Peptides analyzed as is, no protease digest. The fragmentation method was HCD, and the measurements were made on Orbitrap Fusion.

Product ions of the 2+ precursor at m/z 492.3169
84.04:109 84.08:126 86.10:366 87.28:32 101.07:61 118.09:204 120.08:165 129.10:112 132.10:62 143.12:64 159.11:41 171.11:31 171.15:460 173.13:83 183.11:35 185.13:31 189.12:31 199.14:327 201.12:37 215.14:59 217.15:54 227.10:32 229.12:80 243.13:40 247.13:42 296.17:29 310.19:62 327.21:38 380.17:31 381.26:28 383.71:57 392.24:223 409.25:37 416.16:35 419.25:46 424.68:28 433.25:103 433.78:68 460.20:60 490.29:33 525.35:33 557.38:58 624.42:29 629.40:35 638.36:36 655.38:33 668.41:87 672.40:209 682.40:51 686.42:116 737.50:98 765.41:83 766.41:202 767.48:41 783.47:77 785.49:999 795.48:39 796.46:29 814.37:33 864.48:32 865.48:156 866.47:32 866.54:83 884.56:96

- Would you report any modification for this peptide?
  None.

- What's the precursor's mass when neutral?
  Computed: 982.619 Da. Method: (m/z − 1.00728) × 2.

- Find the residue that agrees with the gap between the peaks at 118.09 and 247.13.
  Observed 129.04, residue mass 129.04, matched to glutamate (E).

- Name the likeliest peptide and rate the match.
  1) VVLGRVLEV (99%)

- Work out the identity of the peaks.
  84.04 is immonium E-18, 86.10 is immonium L/I, 118.09 is y1, 143.12 is internal LG-28, 171.11 is internal LG, 171.15 is a2, 199.14 is b2, 215.14 is internal LE-28, 229.12 is y2-18, 243.13 is internal LE, 247.13 is y2, 327.21 is internal LGR, 433.78 is b8(2+), 525.35 is b5, 624.42 is b6, 655.38 is y6-17, 672.40 is y6, 737.50 is b7, 767.48 is y7-18, 785.49 is y7, 866.54 is b8, 884.56 is y8

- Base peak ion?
  The peak at m/z 785.49 belongs to y7, i.e. the last 7 residues (LGRVLEV), charge 1+.

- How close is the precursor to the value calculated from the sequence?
  +1.8 ppm, based on a calculated m/z of 492.3160.

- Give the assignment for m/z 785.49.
  Identity of m/z 785.49: y7 - the last 7 residues (LGRVLEV), charge 1+.